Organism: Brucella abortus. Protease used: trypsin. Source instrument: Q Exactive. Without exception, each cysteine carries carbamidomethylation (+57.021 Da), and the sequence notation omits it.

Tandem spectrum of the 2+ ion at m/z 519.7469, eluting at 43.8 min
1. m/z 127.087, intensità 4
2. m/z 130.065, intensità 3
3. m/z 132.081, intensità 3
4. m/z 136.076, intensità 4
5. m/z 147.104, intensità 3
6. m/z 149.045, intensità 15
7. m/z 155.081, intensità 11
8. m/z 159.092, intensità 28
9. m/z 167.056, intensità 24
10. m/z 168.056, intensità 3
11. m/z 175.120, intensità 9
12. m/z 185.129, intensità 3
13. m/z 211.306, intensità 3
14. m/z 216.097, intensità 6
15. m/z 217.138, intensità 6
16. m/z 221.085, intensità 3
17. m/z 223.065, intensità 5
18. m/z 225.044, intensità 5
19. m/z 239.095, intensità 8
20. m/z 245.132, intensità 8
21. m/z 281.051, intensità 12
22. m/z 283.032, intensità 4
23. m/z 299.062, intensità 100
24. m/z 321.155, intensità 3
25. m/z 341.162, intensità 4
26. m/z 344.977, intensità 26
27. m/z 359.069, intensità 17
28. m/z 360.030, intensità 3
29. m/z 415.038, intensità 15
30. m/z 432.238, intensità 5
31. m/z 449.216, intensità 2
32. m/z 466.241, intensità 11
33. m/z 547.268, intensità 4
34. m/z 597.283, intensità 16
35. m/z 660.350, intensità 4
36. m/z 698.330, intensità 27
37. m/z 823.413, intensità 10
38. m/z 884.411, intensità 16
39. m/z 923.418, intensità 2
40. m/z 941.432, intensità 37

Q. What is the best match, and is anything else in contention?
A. PGWTMGAYR
Estimated probability: 0.99

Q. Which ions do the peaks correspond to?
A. 127.087: a2; 136.076: immonium Y; 155.081: b2; 159.092: immonium W; 175.120: y1; 321.155: y2-NH3; 341.162: b3; 449.216: y4-NH3; 466.241: y4; 597.283: y5; 698.330: y6; 884.411: y7; 923.418: y8-H2O; 941.432: y8